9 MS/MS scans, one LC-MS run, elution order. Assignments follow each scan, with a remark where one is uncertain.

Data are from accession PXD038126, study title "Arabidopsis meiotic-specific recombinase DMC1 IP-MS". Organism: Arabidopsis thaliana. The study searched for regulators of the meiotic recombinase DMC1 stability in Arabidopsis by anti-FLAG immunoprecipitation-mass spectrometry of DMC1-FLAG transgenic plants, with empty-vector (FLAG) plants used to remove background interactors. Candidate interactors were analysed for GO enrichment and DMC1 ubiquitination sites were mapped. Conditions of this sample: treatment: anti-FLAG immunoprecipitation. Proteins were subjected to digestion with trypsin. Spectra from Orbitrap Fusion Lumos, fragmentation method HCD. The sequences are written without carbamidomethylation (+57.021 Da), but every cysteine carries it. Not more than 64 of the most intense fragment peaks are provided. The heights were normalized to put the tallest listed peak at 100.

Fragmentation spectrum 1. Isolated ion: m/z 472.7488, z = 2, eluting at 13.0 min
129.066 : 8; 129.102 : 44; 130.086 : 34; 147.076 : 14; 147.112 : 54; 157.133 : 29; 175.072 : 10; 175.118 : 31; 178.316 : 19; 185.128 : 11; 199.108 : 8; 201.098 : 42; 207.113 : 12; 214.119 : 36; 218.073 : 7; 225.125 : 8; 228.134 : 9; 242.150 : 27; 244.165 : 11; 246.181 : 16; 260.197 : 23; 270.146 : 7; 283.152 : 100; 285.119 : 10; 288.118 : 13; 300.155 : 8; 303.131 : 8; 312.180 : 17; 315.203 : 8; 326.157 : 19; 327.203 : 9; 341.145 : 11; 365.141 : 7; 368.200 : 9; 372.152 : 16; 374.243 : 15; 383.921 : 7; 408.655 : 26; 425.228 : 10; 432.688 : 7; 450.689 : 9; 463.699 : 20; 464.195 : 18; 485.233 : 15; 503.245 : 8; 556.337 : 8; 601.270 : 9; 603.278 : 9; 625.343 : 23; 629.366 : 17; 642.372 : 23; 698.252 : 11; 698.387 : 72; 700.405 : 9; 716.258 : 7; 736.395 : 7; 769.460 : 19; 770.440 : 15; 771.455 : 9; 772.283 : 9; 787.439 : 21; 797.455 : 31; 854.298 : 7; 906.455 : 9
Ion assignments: none
ID: not identified

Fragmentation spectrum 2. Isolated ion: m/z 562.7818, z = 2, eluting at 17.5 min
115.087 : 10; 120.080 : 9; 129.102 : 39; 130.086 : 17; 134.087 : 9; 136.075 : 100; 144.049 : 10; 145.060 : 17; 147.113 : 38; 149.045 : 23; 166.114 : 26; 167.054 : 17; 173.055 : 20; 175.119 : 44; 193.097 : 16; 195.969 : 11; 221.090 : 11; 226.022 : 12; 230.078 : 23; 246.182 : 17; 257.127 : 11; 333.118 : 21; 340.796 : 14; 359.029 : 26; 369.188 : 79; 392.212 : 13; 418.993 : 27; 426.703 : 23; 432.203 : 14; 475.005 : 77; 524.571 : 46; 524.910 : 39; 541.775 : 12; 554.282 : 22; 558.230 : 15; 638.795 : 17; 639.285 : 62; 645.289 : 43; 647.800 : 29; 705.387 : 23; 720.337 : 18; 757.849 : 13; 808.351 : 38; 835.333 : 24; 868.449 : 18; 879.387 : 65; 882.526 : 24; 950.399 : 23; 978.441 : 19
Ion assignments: 147.113 -> y1; 246.182 -> y2; 645.289 -> b5; 808.351 -> b6; 879.387 -> b7; 978.441 -> b8; 129.102 -> y1-H2O; 130.086 -> y1-NH3; 136.075 -> imm. Y
ID: REETEYAVK
Certainty: 0.70

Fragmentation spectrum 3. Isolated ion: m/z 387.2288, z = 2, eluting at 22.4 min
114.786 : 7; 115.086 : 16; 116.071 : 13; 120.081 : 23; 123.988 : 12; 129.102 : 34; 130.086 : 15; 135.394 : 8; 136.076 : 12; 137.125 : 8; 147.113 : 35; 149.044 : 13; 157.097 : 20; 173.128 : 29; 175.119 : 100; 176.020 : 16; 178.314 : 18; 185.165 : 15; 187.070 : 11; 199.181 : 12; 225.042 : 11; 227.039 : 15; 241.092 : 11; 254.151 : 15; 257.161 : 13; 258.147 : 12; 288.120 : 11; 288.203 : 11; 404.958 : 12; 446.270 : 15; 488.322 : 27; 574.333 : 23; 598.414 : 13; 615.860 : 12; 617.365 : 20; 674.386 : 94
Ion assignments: 175.119 -> y1; 488.322 -> y4; 617.365 -> y5; 674.386 -> y6; 157.097 -> b2; 257.161 -> y2-NH3; 129.102 -> a2; 258.147 -> a3; 288.120 -> internal GET
ID: VGETLVR
Certainty: 0.70

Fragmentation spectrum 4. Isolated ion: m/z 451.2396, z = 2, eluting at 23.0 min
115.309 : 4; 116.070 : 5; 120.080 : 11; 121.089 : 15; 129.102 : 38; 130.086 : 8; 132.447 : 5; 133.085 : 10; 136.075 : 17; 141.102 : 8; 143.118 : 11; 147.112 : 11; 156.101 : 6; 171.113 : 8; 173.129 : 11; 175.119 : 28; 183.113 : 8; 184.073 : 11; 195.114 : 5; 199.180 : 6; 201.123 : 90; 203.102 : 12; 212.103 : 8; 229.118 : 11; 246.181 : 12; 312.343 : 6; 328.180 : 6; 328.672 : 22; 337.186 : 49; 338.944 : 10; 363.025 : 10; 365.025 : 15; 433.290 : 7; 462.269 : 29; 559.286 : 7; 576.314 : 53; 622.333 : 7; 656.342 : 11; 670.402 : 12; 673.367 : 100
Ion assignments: 175.119 -> y1; 462.269 -> y4; 576.314 -> y5; 673.367 -> y6; 337.186 -> y6 2+; 229.118 -> b2; 559.286 -> y5-NH3; 656.342 -> y6-NH3; 328.180 -> y6-H2O 2+; 328.672 -> y6-NH3 2+; 201.123 -> a2; 212.103 -> internal PN
ID: DIPNSSLR
Certainty: 0.75

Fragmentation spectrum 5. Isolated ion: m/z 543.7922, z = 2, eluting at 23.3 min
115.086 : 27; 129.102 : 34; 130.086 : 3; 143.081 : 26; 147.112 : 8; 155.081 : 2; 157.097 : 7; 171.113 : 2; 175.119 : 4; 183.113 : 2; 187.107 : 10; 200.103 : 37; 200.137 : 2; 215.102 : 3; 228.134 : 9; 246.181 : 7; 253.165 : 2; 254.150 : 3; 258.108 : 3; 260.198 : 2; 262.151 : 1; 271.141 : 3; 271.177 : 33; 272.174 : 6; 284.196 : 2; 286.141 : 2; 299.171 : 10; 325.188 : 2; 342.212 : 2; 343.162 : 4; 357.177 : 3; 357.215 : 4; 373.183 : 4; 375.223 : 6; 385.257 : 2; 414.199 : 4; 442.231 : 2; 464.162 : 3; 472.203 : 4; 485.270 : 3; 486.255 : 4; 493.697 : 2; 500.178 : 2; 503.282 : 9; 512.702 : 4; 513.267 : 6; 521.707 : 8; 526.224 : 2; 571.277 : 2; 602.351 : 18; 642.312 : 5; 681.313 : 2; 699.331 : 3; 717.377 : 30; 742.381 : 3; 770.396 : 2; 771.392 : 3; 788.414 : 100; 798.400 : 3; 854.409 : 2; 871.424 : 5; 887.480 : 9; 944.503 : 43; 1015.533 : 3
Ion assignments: none
ID: no peptide assigned

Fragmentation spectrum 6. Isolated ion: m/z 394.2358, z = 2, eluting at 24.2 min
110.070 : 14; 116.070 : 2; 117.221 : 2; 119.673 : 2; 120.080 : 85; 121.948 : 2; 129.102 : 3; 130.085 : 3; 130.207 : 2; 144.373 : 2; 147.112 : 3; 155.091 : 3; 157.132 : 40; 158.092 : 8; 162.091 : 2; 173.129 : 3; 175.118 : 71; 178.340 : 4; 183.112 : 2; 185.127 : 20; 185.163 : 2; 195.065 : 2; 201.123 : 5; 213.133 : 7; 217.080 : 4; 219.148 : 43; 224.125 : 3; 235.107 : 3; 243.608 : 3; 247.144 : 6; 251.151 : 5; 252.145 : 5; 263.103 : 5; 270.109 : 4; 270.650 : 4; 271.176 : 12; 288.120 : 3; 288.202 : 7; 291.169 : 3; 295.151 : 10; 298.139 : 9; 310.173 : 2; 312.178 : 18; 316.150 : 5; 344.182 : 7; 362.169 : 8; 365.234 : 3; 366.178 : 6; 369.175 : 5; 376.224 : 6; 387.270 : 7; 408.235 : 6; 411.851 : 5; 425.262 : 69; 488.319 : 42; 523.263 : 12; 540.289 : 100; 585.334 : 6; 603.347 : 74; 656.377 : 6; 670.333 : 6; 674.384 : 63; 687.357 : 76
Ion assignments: 175.118 -> y1; 288.202 -> y2; 387.270 -> y3; 488.319 -> y4; 603.347 -> y5; 674.384 -> y6; 185.127 -> b2; 158.092 -> y1-NH3; 271.176 -> y2-NH3; 585.334 -> y5-H2O; 656.377 -> y6-H2O; 157.132 -> a2; 270.109 -> internal ADT-H2O; 288.120 -> internal ADT; 298.139 -> internal DTV-H2O; 316.150 -> internal DTV
ID: LADTVIR
Certainty: 0.98
Monoisotopic mass: 786.4600 Da
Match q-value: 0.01
Order not fixed by the main ion series: none

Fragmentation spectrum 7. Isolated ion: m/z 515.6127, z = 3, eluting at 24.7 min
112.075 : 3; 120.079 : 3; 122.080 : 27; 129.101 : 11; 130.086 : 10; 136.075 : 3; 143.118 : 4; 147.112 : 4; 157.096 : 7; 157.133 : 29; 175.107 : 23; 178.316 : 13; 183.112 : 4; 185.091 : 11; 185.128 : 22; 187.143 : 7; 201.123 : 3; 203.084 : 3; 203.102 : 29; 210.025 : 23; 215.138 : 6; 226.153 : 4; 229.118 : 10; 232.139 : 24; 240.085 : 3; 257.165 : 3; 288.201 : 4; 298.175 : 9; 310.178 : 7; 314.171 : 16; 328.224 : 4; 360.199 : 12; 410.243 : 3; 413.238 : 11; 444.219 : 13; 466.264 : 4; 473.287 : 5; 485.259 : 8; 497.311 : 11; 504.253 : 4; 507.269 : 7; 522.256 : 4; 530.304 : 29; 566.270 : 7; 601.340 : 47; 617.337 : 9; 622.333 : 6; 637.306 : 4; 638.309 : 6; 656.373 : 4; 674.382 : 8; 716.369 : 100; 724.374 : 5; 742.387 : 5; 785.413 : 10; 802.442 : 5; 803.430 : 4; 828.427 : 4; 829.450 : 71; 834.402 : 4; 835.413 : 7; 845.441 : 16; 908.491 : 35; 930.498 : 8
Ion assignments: none
ID: unidentified

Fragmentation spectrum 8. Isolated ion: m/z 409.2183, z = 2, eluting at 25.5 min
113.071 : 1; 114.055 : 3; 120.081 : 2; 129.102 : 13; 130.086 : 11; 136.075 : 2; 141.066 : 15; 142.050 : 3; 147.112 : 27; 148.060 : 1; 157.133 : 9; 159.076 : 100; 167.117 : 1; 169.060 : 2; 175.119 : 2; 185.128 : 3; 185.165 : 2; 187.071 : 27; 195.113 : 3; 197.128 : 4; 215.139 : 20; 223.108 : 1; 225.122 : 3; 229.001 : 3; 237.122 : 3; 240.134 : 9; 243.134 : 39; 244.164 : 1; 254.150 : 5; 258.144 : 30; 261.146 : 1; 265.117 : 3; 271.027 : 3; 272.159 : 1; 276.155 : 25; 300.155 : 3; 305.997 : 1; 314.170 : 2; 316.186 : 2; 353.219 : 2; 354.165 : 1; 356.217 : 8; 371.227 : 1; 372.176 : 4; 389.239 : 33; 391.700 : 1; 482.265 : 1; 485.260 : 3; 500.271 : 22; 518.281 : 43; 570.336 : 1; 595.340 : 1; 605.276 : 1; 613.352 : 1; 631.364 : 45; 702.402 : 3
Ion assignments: 147.112 -> y1; 276.155 -> y2; 389.239 -> y3; 518.281 -> y4; 631.364 -> y5; 316.186 -> y5 2+; 702.402 -> y6; 187.071 -> b2; 300.155 -> b3; 129.102 -> y1-H2O; 130.086 -> y1-NH3; 258.144 -> y2-H2O; 371.227 -> y3-H2O; 500.271 -> y4-H2O; 613.352 -> y5-H2O; 169.060 -> b2-H2O; 159.076 -> a2; 272.159 -> a3; 157.133 -> internal AL-CO; 185.128 -> internal AL; 215.139 -> internal LE-CO; 225.122 -> internal LE-H2O; 243.134 -> internal LE; 314.170 -> internal ALE; 354.165 -> internal ELE-H2O; 356.217 -> internal LEL; 372.176 -> internal ELE; 485.260 -> internal LELE
ID: DALELEK
Certainty: 0.95
Monoisotopic mass: 816.4229 Da
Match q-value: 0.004
Order not fixed by the main ion series: none

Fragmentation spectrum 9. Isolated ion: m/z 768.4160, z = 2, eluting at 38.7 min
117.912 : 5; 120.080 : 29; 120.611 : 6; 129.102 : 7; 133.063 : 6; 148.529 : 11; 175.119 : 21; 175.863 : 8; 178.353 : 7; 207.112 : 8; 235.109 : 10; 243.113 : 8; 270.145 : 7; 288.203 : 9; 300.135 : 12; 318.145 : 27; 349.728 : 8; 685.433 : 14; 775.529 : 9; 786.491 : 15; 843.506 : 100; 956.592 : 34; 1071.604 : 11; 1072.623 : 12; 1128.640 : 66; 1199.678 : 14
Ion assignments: none
ID: no reliable match
Seems to contain ions of: FSTAGDIGTANIVLR (2+, m/z 767.91): 175.119 -> y1; 235.109 -> b2; 288.203 -> y2; 685.433 -> y6; 843.506 -> y8; 956.592 -> y9; 1128.640 -> y11; 1199.678 -> y12